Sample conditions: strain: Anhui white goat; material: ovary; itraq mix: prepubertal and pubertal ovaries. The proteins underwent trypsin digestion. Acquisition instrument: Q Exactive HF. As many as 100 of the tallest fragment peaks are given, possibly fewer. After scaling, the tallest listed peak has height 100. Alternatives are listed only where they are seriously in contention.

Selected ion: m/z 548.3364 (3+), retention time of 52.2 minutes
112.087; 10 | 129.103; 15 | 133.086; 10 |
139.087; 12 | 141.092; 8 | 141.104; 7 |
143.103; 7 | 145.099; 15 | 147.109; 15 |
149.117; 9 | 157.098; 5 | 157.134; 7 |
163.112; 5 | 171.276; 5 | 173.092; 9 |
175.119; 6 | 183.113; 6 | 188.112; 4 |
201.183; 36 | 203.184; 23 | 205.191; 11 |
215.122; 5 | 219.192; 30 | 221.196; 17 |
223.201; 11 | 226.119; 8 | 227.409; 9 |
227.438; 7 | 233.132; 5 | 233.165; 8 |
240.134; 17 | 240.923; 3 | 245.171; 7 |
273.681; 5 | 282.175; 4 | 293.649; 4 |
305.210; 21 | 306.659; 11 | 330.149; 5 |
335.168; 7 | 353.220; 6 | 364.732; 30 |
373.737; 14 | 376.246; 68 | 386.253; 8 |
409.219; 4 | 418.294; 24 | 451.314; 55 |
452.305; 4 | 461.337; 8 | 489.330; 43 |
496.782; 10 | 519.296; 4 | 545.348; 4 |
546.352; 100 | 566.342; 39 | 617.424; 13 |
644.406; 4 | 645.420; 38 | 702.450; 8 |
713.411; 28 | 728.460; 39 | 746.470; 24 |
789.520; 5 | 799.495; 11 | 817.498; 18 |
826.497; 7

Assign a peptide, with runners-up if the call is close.
[+304.2054]-ALGVTALFDK[+304.2054]
P(correct): 99%
Not ruled out: none found

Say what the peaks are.
129.103 (internal-GV-CO), 157.098 (internal-GV), 173.092 (internal-TA), 305.210 (cleaved tag), 376.246 (b1), 451.314 (y1), 461.337 (a2), 489.330 (b2), 546.352 (b3), 566.342 (y2), 617.424 (a4), 645.420 (b4), 713.411 (y3), 728.460 (b5-H2O), 746.470 (b5), 799.495 (b6-H2O), 817.498 (b6), 826.497 (y4)

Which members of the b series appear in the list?
b1, b2, b3, b4, b5 and b6.

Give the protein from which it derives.
Serpin family D member 1 (SERPIND1, A0A452ES52), residues 454 to 463 (other genes whose proteins hold it: 1).

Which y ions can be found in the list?
y1, y2, y3 and y4.